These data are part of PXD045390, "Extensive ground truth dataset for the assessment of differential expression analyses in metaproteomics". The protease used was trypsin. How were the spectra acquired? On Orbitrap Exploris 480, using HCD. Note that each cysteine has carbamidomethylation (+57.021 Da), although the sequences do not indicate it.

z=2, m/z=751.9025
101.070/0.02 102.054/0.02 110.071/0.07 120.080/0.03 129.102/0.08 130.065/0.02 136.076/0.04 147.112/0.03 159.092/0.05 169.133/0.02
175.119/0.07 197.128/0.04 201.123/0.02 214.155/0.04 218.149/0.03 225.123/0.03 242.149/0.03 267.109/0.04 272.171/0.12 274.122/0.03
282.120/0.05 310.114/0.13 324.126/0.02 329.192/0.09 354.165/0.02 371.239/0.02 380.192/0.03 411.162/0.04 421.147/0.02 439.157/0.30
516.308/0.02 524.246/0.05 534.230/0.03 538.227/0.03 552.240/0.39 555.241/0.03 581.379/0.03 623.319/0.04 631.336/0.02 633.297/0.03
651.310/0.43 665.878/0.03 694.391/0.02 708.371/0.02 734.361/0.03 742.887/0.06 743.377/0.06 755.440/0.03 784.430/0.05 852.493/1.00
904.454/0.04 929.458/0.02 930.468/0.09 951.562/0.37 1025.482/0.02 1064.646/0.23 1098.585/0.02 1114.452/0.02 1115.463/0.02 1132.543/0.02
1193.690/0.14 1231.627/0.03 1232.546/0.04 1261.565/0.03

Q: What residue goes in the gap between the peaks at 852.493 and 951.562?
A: They sit 99.069 apart, and that matches valine (V) (residue mass 99.068).

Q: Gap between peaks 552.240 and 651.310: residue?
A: Taking the difference yields 99.070, in agreement with valine (V), residue mass 99.068.

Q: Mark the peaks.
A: 175.119 y1+; 272.171 y2+; 371.239 y3+; 581.379 y5+; 755.440 y7+; 852.493 y8+; 951.562 y9+; 1064.646 y10+; 1193.690 y11+; 665.878 y12++; 694.391 y13++; 310.114 b3+; 439.157 b4+; 552.240 b5+; 651.310 b6+; 1231.627 b12+; 421.147 b4-H2O+; 534.230 b5-H2O+; 633.297 b6-H2O+; 282.120 a3+; 411.162 a4+; 524.246 a5+; 623.319 a6+; 169.133 VP-CO internal; 197.128 VP internal; 267.109 HE internal; 380.192 HEI internal; 102.054 Imm-E; 110.071 Imm-H

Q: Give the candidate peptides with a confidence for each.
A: N(deam)GHEIVPSSPLVPR [0.99]

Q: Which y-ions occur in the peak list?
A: y1, y2, y3, y5, y7, y8, y9, y10, y11, y12 and y13.

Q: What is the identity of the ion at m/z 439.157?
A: The peak at m/z 439.157 is assigned to b4+, which represents the first 4 residues (NGHE), charge 1+.

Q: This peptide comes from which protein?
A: Alanine--tRNA ligase (alaS, Q1MFZ9, Rhizobium johnstonii), residues 18 to 31 (shared; other genes: 1).